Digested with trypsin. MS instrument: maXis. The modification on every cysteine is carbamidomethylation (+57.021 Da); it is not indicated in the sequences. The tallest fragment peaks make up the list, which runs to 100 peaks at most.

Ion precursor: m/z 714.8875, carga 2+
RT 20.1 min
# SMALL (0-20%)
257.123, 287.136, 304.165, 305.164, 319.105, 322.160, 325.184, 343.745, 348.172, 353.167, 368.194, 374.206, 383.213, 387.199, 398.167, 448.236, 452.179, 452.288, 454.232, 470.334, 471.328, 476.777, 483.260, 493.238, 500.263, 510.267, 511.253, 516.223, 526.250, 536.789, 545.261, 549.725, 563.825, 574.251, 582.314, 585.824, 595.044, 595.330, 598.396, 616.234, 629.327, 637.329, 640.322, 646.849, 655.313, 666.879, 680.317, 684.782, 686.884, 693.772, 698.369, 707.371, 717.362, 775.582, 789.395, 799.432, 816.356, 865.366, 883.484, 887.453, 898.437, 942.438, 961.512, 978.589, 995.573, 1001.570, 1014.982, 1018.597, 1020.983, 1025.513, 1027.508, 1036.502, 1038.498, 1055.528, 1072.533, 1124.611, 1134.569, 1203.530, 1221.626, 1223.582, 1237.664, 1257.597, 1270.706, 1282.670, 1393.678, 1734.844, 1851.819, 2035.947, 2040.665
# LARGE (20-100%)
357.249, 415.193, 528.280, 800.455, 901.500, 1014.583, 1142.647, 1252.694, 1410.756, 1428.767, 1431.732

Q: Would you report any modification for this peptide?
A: The answer is no.

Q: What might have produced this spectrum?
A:
#1 TGQQLTSDQLPIK - firm, 99%

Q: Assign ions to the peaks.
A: [(257.123, "int(QQ)"), (287.136, "b3"), (357.249, "y3"), (387.199, "a4"), (398.167, "b4-NH3"), (415.193, "b4"), (452.288, "int(QLPI)"), (454.232, "int(DQLP)"), (470.334, "y4"), (510.267, "b5-H2O"), (511.253, "b5-NH3"), (528.280, "b5"), (598.396, "y5"), (629.327, "b6"), (800.455, "y7"), (883.484, "y8-H2O"), (901.500, "y8"), (1014.583, "y9"), (1072.533, "b10"), (1142.647, "y10"), (1252.694, "y11-H2O"), (1270.706, "y11"), (1282.670, "b12"), (1428.767, "precursor")]

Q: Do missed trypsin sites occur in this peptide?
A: The peptide contains none.

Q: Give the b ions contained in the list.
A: b3, b4, b5, b6, b10 and b12.

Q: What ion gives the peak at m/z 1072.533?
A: Ion: b10. m/z: 1072.533. Corresponds to the first 10 residues (TGQQLTSDQL), charge 1+.

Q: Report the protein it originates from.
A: Target of Nesh-SH3 (ABI3BP, Q7Z7G0), residues 1017 to 1029.